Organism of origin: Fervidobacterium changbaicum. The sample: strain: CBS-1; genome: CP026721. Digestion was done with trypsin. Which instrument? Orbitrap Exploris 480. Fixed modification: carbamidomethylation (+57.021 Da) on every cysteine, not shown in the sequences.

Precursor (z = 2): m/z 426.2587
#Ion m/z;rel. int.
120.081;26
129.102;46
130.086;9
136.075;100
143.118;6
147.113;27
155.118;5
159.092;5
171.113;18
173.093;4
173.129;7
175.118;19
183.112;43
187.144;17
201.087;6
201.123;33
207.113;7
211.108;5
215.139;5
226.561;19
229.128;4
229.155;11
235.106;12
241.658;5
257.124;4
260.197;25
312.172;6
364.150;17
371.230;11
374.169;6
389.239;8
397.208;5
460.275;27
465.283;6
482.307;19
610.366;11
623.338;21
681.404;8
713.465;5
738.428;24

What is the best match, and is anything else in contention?
- IGAGAPPIR: high

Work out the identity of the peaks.
738.428 y8 | 482.307 y4 | 175.118 y1 | 171.113 b2 | 610.366 y6 | 681.404 y7 | 465.283 y4-NH3 | 143.118 a2 | 241.658 y4++

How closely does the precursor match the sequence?
From the calculated m/z, 426.2585, an error of +0.4 ppm follows.